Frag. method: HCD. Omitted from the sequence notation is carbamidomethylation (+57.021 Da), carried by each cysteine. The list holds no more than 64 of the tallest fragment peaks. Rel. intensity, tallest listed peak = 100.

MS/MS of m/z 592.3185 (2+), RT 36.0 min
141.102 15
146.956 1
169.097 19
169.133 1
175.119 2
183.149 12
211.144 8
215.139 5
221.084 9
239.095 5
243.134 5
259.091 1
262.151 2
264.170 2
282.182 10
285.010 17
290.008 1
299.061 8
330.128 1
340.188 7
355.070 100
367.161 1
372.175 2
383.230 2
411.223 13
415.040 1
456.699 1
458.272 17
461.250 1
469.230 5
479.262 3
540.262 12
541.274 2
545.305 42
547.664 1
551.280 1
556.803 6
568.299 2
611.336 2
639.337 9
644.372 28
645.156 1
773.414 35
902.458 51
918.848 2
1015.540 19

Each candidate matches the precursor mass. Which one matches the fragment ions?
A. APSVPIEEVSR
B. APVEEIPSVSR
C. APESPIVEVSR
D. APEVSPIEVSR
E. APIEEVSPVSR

APIEEVSPVSR, candidate E.

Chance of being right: 0.99
Peak identities: a2 141.102, b2 169.097, y1 175.119, PI-CO internal 183.149, PI internal 211.144, IE-CO internal 215.139, IE internal 243.134, EE internal 259.091, y2 262.151, b3-H2O 264.170, b3 282.182, PIE internal 340.188, IEE internal 372.175, a4 383.230, b4 411.223, y4 458.272, PIEE internal 469.230, b5 540.262, y5 545.305, y10^2 556.803, PIEEV internal 568.299, a6 611.336, b6 639.337, y6 644.372, y7 773.414, y8 902.458, y9 1015.540